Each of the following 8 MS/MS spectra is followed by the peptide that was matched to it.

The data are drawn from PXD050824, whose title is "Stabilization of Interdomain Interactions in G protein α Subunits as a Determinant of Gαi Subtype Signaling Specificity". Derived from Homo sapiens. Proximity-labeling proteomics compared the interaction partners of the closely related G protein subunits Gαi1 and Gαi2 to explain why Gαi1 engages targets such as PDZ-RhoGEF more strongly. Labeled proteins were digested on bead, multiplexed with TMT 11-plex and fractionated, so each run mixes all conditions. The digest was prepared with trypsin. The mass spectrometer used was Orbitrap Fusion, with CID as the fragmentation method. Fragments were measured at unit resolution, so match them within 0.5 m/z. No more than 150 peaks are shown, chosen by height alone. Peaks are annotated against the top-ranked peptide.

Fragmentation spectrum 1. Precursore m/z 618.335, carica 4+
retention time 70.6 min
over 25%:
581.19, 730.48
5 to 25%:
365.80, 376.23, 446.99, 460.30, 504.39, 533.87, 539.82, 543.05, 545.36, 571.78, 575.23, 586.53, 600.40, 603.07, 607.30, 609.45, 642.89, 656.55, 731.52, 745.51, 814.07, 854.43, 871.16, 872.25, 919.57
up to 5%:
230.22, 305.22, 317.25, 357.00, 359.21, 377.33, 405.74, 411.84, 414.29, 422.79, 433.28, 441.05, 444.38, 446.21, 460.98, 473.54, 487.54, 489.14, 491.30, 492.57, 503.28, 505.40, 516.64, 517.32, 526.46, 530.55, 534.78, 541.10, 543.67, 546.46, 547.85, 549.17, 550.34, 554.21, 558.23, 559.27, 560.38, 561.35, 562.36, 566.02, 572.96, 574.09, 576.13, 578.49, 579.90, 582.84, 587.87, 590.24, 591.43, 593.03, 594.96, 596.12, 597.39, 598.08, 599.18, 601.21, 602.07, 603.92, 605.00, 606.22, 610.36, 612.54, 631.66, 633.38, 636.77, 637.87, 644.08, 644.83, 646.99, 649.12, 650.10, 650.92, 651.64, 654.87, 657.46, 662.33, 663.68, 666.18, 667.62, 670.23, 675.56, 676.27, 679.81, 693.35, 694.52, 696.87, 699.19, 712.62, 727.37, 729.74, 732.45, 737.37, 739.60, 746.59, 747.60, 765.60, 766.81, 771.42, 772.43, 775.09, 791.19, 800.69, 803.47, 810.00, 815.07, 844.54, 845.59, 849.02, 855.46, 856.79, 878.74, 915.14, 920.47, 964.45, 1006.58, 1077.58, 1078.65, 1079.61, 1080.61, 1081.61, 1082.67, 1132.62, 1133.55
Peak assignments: [(376.23, "y(1) +K[TMT6plex]"), (504.39, "y(2) +Q"), (633.38, "y(3) +E"), (730.48, "y(4) +P"), (365.80, "y(4)^2"), (844.54, "y(5) +N"), (446.99, "y(7)^3 +K[TMT6plex]H"), (539.82, "y(9)^3 +YD"), (1077.58, "y(14)^2"), (317.25, "b(1) +[TMT6plex]-S"), (446.21, "b(2) +E"), (545.36, "b(3) +V"), (854.43, "b(6) +PPD"), (1132.62, "b(8) +YD"), (745.51, "b(9)^2 +K[TMT6plex]"), (814.07, "b(10)^2 +H"), (543.05, "b(10)^3"), (871.16, "b(11)^2 +N"), (581.19, "b(11)^3"), (919.57, "b(12)^2 +P"), (656.55, "b(13)^3 +E"), (505.40, "y(2)+i"), (546.46, "b(3)+i"), (731.52, "y(4)+i"), (845.59, "y(5)+i"), (855.46, "b(6)+i"), (1133.55, "b(8)+i")]
First choice: [TMT6plex]-SEVPPDYDK[TMT6plex]HNPEQK[TMT6plex]
How sure: almost certain, 99%
Calculated monoisotopic mass: 2469.3108 Da
Backbone bonds with an ion: 11 of 14
Order taken from the database: P4-D6, Y7-D8

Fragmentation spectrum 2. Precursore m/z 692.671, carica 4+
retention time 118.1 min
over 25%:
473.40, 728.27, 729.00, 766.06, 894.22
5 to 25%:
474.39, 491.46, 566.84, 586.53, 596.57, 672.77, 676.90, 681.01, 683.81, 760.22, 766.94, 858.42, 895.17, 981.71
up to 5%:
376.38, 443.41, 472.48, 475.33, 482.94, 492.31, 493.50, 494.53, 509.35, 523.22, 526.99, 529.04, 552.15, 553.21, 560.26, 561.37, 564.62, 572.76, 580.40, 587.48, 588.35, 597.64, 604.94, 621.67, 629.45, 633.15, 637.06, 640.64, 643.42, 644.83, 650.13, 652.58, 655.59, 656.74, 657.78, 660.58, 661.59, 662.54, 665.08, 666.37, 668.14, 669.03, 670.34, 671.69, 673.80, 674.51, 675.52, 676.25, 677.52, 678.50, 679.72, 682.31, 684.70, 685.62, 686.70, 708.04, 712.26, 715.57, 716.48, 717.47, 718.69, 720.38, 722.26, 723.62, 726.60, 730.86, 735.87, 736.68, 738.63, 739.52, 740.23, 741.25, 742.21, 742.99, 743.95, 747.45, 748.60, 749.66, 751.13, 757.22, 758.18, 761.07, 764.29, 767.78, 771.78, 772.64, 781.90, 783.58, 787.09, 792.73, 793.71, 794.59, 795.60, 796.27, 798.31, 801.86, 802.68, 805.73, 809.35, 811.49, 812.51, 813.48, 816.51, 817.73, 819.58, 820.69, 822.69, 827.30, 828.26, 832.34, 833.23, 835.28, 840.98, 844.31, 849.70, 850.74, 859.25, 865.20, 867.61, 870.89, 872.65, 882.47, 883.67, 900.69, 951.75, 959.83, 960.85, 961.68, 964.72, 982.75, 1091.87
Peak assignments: [(376.38, "y(1) +K[TMT6plex]"), (473.40, "y(2) +P"), (586.53, "y(3) +L"), (981.71, "y(7)"), (672.77, "b(8)^2"), (894.22, "b(13)^2"), (474.39, "y(2)+i"), (982.75, "y(7)+i")]
First choice: [TMT6plex]-K[TMT6plex]QQSTALQASTLAPANLLPK[TMT6plex]
How sure: almost certain, 99%
Calculated monoisotopic mass: 2766.6576 Da
Backbone bonds with an ion: 5 of 19
Order taken from the database: K1-Q8, A9-A13, P14-L17

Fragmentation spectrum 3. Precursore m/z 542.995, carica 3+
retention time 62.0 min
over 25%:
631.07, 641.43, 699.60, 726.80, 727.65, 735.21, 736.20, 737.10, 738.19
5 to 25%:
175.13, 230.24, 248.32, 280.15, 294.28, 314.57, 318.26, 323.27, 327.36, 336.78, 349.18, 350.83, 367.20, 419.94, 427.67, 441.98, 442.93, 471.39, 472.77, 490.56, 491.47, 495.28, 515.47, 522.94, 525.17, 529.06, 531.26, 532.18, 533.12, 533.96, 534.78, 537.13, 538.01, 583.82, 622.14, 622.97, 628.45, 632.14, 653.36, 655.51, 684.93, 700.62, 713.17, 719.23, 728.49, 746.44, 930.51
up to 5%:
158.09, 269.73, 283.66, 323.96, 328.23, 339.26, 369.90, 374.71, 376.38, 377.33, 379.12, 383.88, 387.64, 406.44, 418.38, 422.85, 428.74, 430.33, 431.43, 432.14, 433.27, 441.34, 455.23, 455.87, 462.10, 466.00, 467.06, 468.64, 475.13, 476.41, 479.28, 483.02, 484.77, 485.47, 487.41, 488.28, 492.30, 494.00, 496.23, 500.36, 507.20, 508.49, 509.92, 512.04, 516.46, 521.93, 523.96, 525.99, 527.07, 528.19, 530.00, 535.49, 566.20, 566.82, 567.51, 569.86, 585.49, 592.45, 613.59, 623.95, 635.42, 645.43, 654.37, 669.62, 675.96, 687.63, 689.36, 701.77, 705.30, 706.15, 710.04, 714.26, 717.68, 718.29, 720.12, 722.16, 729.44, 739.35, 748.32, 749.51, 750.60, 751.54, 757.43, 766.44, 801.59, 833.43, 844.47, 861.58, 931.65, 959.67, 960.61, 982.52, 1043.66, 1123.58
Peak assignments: [(175.13, "y(1) +R"), (645.43, "y(3) +LK[TMT6plex]"), (323.27, "y(3)^2"), (861.58, "y(5) +SE"), (631.07, "y(9)^2"), (367.20, "b(1) +[TMT6plex]-H"), (495.28, "b(2) +Q"), (653.36, "b(4) +AS"), (766.44, "b(5) +I"), (982.52, "b(7) +SE"), (726.80, "b(9)^2 +LK[TMT6plex]"), (537.13, "prec-18^3"), (496.23, "b(2)+i"), (654.37, "b(4)+i")]
First choice: [TMT6plex]-HQASISELK[TMT6plex]R
How sure: almost certain, 99%
Calculated monoisotopic mass: 1625.9619 Da
Backbone bonds with an ion: 6 of 9
Order taken from the database: A3-S4, S6-E7, L8-K9

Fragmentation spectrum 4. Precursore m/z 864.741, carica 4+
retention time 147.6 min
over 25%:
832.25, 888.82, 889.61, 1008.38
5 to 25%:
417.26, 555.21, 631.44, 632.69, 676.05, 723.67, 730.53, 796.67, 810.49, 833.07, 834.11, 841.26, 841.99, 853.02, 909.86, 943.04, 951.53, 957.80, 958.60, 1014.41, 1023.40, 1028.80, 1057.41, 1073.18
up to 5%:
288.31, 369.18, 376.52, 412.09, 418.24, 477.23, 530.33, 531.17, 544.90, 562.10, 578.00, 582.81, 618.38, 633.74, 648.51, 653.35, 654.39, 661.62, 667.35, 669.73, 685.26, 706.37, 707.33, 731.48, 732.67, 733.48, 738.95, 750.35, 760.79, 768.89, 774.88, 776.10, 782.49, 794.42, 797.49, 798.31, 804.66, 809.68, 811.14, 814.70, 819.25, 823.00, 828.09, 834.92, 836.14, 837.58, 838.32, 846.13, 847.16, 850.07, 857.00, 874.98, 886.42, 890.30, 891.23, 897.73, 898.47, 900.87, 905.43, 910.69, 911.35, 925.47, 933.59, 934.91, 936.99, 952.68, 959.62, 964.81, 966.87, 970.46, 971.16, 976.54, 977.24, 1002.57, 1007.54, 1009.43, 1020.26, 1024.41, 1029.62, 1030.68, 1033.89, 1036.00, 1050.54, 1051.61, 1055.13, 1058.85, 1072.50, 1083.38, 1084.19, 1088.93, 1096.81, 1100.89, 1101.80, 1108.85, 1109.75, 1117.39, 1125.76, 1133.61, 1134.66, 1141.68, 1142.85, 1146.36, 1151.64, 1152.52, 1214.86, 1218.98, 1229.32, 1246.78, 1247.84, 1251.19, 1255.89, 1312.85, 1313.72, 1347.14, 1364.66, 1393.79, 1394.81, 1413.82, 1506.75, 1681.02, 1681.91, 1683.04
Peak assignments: [(288.31, "y(2) +LR"), (417.26, "y(3) +E"), (530.33, "y(4) +L"), (631.44, "y(5) +T"), (730.53, "y(6) +V"), (957.80, "y(8) +NL"), (1028.80, "y(9) +A"), (1141.68, "y(10) +L"), (1255.89, "y(11) +N"), (1312.85, "y(12) +G"), (1681.02, "y(16)"), (841.26, "y(16)^2"), (897.73, "y(17)^2 +L"), (632.69, "b(10)^2"), (796.67, "b(13)^2 +SLQ"), (832.25, "b(14)^2 +A"), (888.82, "b(15)^2 +L"), (733.48, "b(5)-18"), (1246.78, "b(10)-17"), (418.24, "y(3)+i"), (531.17, "y(4)+i"), (731.48, "y(6)+i"), (1029.62, "y(9)+i"), (1247.84, "b(10)-17+i"), (1681.91, "y(16)+i")]
First choice: [TMT6plex]-SLAHLALNDVSLQALPGDVGNLANLVTLELR
How sure: almost certain, 99%
Calculated monoisotopic mass: 3454.9351 Da
Backbone bonds with an ion: 14 of 30
Order taken from the database: S1-V10, S11-Q13, P16-V19, N24-L25, L30-R31

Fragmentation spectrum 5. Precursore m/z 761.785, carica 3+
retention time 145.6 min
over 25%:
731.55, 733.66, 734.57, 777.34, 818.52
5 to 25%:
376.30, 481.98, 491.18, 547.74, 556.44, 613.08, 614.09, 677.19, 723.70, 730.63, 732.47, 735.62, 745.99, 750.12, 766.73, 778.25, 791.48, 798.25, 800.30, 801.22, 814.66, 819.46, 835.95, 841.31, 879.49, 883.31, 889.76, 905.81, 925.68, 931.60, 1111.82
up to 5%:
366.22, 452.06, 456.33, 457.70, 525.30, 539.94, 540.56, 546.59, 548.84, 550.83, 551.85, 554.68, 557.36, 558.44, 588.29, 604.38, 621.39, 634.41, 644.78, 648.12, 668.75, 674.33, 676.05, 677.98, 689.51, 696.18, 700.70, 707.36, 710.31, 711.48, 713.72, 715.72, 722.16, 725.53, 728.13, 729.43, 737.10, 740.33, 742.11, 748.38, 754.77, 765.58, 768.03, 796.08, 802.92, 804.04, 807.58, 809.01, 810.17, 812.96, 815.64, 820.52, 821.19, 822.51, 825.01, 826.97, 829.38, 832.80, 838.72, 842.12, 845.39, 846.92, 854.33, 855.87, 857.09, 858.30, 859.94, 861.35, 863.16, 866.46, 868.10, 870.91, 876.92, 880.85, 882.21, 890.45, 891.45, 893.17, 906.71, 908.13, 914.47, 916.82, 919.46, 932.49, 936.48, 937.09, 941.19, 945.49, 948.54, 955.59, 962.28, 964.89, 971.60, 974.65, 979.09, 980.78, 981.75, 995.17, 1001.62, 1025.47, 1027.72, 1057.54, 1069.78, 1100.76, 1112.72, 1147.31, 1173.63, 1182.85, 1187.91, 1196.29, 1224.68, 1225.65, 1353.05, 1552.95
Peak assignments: [(376.30, "y(1) +K[TMT6plex]"), (634.41, "y(3) +EE"), (731.55, "y(4) +P"), (818.52, "y(5) +S"), (931.60, "y(6) +L"), (765.58, "b(5)"), (980.78, "b(7) +NT"), (1111.82, "b(8) +M"), (556.44, "b(8)^2"), (613.08, "b(9)^2 +L"), (1353.05, "b(10) +Q"), (677.19, "b(10)^2"), (733.66, "b(11)^2 +L"), (1552.95, "b(12) +S"), (777.34, "b(12)^2"), (547.74, "b(8)-18^2"), (732.47, "y(4)+i"), (819.46, "y(5)+i"), (932.49, "y(6)+i"), (1112.72, "b(8)+i")]
First choice: [TMT6plex]-LLPVINTMLQLSPEEK[TMT6plex]
How sure: almost certain, 99%
Calculated monoisotopic mass: 2282.3325 Da
Backbone bonds with an ion: 9 of 15
Order taken from the database: L1-I5, N6-T7

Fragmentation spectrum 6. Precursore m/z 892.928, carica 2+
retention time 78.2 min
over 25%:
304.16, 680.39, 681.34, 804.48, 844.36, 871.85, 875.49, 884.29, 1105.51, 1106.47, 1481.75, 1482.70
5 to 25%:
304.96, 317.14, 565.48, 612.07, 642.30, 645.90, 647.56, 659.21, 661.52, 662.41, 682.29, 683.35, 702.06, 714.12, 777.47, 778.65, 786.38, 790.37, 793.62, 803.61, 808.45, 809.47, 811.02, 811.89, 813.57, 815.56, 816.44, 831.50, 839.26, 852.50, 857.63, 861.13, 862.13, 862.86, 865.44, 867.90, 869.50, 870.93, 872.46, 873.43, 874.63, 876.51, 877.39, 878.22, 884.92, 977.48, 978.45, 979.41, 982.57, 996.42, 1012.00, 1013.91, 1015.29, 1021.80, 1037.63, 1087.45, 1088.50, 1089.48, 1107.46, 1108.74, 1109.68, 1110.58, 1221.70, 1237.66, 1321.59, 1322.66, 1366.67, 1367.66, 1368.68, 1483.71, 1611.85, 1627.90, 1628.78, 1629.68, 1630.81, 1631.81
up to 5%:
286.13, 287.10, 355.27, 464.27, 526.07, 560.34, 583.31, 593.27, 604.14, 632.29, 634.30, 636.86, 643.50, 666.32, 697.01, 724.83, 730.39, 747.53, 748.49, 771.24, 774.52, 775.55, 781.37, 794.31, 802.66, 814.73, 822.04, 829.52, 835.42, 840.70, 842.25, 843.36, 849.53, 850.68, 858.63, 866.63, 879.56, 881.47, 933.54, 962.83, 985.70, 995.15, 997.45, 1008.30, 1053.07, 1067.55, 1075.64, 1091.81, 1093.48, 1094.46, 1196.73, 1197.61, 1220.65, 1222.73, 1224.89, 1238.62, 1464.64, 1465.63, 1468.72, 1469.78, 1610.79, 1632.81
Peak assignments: [(304.16, "y(2) +ER"), (977.48, "y(8)"), (1105.51, "y(9) +Q"), (1321.59, "y(11) +TD"), (661.52, "y(11)^2"), (1468.72, "y(12) +F"), (317.14, "b(1) +[TMT6plex]-S"), (464.27, "b(2) +F"), (565.48, "b(3) +T"), (680.39, "b(4) +D"), (808.45, "b(5) +Q"), (996.42, "b(7) +ST"), (1109.68, "b(8) +L"), (1237.66, "b(9) +Q"), (1366.67, "b(10) +E"), (1481.75, "b(11) +D"), (1610.79, "b(12) +E"), (872.46, "y(7)-18"), (1087.45, "y(9)-18"), (1088.50, "y(9)-17"), (790.37, "b(5)-18"), (978.45, "b(7)-18"), (884.29, "prec-18^2"), (681.34, "b(4)+i"), (809.47, "b(5)+i"), (997.45, "b(7)+i"), (1238.62, "b(9)+i")]
First choice: [TMT6plex]-SFTDQSTLQEDER
How sure: almost certain, 99%
Calculated monoisotopic mass: 1783.8427 Da
Backbone bonds with an ion: 11 of 12
Order taken from the database: S6-T7

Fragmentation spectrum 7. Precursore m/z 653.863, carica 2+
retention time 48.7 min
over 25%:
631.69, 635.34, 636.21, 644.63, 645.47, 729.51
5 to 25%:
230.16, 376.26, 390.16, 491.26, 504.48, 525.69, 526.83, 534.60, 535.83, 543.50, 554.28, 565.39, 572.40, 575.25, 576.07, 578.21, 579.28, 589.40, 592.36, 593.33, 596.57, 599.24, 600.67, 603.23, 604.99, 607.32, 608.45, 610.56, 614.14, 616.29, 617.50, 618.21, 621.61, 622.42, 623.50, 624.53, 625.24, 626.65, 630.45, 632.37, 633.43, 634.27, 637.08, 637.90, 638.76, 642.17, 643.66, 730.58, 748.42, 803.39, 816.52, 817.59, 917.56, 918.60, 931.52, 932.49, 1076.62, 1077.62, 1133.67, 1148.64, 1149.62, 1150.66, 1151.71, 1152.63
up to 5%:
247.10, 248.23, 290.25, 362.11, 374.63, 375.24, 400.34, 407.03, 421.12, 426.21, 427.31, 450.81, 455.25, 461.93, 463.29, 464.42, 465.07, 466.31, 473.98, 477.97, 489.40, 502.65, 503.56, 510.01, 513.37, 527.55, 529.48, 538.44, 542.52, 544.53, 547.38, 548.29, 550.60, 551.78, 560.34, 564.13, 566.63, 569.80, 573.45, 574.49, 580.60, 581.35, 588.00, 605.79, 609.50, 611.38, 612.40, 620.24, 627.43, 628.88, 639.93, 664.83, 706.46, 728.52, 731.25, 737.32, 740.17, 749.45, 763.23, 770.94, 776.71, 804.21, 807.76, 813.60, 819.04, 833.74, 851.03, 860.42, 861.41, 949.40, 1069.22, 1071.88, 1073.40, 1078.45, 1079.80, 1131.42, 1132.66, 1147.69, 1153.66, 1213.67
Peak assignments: [(376.26, "y(1) +K[TMT6plex]"), (632.37, "y(3) +QQ"), (729.51, "y(4) +P"), (816.52, "y(5) +S"), (917.56, "y(6) +T"), (390.16, "b(1) +[TMT6plex]-C[Carbamidomethyl]"), (491.26, "b(2) +T"), (578.21, "b(3) +S"), (803.39, "b(5) +PQ"), (931.52, "b(6) +Q"), (560.34, "b(3)-18"), (463.29, "a(2)"), (644.63, "prec-18^2"), (579.28, "b(3)+i"), (730.58, "y(4)+i"), (817.59, "y(5)+i"), (918.60, "y(6)+i"), (932.49, "b(6)+i")]
First choice: [TMT6plex]-C[Carbamidomethyl]TSPQQK[TMT6plex]
How sure: almost certain, 98%
Calculated monoisotopic mass: 1305.7117 Da
Backbone bonds with an ion: 6 of 6
Order taken from the database: none

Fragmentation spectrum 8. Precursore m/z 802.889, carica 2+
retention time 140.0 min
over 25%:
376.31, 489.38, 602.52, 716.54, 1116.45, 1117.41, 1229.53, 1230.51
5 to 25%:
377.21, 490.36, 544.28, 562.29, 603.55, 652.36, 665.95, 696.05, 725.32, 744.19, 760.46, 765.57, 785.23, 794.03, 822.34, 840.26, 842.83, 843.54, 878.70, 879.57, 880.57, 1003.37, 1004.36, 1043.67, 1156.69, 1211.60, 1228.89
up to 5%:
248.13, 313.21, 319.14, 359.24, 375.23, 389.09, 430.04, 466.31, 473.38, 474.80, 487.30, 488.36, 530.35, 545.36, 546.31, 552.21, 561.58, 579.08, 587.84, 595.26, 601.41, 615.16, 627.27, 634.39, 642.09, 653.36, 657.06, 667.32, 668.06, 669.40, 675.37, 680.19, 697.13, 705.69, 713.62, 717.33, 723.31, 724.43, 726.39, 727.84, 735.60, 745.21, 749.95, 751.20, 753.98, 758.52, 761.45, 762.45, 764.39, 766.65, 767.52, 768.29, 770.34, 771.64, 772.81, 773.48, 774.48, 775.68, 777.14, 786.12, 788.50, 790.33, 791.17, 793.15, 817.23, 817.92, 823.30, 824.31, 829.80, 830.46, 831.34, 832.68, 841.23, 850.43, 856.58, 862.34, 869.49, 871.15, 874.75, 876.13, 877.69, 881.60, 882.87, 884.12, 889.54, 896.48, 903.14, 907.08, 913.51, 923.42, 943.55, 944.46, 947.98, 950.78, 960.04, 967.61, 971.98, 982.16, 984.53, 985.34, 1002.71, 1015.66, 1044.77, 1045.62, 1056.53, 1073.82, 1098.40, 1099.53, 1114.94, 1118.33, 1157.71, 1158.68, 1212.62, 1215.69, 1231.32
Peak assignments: [(376.31, "y(1) +K[TMT6plex]"), (489.38, "y(2) +I"), (602.52, "y(3) +L"), (765.57, "y(4) +Y"), (880.57, "y(5) +D"), (1043.67, "y(6) +Y"), (1158.68, "y(7) +D"), (1215.69, "y(8) +G"), (716.54, "y(10)^2 +TD"), (562.29, "b(5)"), (725.32, "b(6) +Y"), (840.26, "b(7) +D"), (1003.37, "b(8) +Y"), (1116.45, "b(9) +L"), (1229.53, "b(10) +I"), (544.28, "b(5)-18"), (822.34, "b(7)-18"), (1098.40, "b(9)-18"), (1211.60, "b(10)-18"), (794.03, "prec-18^2"), (377.21, "y(1)+i"), (490.36, "y(2)+i"), (545.36, "b(5)-18+i"), (603.55, "y(3)+i"), (726.39, "b(6)+i"), (766.65, "y(4)+i"), (823.30, "b(7)-18+i"), (841.23, "b(7)+i"), (881.60, "y(5)+i"), (1004.36, "b(8)+i"), (1044.77, "y(6)+i"), (1099.53, "b(9)-18+i"), (1117.41, "b(9)+i"), (1212.62, "b(10)-18+i"), (1230.51, "b(10)+i")]
First choice: [Acetyl]-MTDGDYDYLIK[TMT6plex]
How sure: almost certain, 99%
Calculated monoisotopic mass: 1603.7643 Da
Backbone bonds with an ion: 9 of 10
Order taken from the database: T2-D3